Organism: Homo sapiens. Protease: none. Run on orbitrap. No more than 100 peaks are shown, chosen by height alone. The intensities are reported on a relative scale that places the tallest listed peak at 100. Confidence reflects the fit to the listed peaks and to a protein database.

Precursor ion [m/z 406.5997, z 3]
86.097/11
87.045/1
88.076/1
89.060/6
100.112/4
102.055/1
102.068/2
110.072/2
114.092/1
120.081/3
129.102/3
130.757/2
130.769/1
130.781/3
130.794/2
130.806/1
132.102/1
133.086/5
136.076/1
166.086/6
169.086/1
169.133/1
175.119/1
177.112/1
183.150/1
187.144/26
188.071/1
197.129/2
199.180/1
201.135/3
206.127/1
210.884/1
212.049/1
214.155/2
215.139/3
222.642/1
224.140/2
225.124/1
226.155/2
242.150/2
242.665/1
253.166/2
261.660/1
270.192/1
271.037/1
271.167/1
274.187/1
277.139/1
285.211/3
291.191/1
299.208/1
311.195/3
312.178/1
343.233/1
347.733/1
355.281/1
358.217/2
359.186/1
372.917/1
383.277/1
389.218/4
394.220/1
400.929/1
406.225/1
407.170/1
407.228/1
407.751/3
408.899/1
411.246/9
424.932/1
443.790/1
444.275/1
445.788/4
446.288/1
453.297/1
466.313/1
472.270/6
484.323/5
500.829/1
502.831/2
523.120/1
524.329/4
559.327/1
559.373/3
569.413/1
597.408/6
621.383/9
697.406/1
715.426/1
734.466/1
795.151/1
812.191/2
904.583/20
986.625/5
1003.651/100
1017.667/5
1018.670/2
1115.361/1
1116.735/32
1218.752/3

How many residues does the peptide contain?
Length: 10 residues.

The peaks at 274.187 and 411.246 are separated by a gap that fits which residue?
The match is histidine (H): gap 137.059, residue mass 137.059.

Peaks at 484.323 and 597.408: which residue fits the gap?
The residue matching the gap of 113.085 is leucine or isoleucine (L/I), residue mass 113.084.

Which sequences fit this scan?
TLIRIPLHRV
Confidence: 99%

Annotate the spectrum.
1003.65 (y8) | 1116.74 (y9) | 187.14 (a2) | 86.10 (imm L/I) | 621.38 (y5) | 411.25 (y3) | 597.41 (b5) | 484.32 (b4) | 986.63 (y8-NH3) | 445.79 (y7++) | 524.33 (y4) | 215.14 (b2) | 311.20 (y5++) | 197.13 (b2-H2O) | 110.07 (imm H) | 372.92 (y9+++) | 242.67 (b4++) | 206.13 (y3++) | 734.47 (y6) | 270.19 (int. IR) | 383.28 (int. LIR) | 274.19 (y2) | 347.73 (b6++) | 569.41 (a5) | 394.22 (y3-NH3) | 466.31 (b4-H2O) | 299.21 (b5++) | 446.29 (y7++ isotope)